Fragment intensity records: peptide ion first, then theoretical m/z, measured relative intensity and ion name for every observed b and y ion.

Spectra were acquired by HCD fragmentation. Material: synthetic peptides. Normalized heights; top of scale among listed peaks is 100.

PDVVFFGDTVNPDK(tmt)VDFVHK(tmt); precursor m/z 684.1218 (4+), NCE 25
213.087 | 24.0% = b2
257.171 | 8.0% = y2^2+
312.155 | 39.0% = b3
376.276 | 11.0% = y1
380.239 | 6.0% = y4^2+
411.224 | 25.0% = b4
513.335 | 9.0% = y2
514.973 | 7.0% = y9^3+
552.987 | 7.0% = y10^3+
558.292 | 14.0% = b5
619.693 | 12.0% = y12^3+
658.035 | 7.0% = y13^3+
677.042 | 45.0% = y14^3+
705.361 | 9.0% = b6
726.065 | 58.0% = y15^3+
771.956 | 17.0% = y9^2+
775.088 | 100.0% = y16^3+
808.111 | 32.0% = y17^3+
828.977 | 14.0% = y10^2+
841.133 | 19.0% = y18^3+
879.476 | 14.0% = y19^3+
1015.060 | 4.0% = y14^2+

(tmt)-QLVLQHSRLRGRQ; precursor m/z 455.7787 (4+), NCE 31
147.076 | 27.0% = y1
337.197 | 8.0% = y8^3+
358.229 | 48.0% = b1
360.199 | 7.0% = y3
379.883 | 31.0% = y9^3+
417.578 | 41.0% = y10^3+
436.762 | 17.0% = y7^2+
471.313 | 100.0% = b2
505.292 | 39.0% = y8^2+
518.311 | 9.0% = b7^2+
558.679 | 8.0% = b12^3+
569.321 | 26.0% = y9^2+
570.381 | 69.0% = b3
596.362 | 14.0% = b8^2+
625.863 | 30.0% = y10^2+
675.397 | 5.0% = y11^2+
683.465 | 23.0% = b4
731.939 | 7.0% = y12^2+

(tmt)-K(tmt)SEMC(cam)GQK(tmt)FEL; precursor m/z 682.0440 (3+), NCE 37
132.102 | 4.0% = y1
294.218 | 14.0% = b1^2+
337.734 | 13.0% = b2^2+
402.255 | 100.0% = b3^2+
467.775 | 27.0% = b4^2+
547.791 | 32.0% = b5^2+
576.301 | 19.0% = b6^2+
587.428 | 18.0% = b1
640.331 | 47.0% = b7^2+
674.460 | 6.0% = b2
765.471 | 20.0% = y4
803.503 | 23.0% = b3
818.960 | 6.0% = b8^2+
893.529 | 6.0% = y5
934.543 | 14.0% = b4
950.551 | 30.0% = y6
1094.574 | 9.0% = b5
1110.582 | 18.0% = y7
1151.595 | 10.0% = b6
1241.622 | 7.0% = y8
1279.654 | 8.0% = b7
1457.697 | 6.0% = y10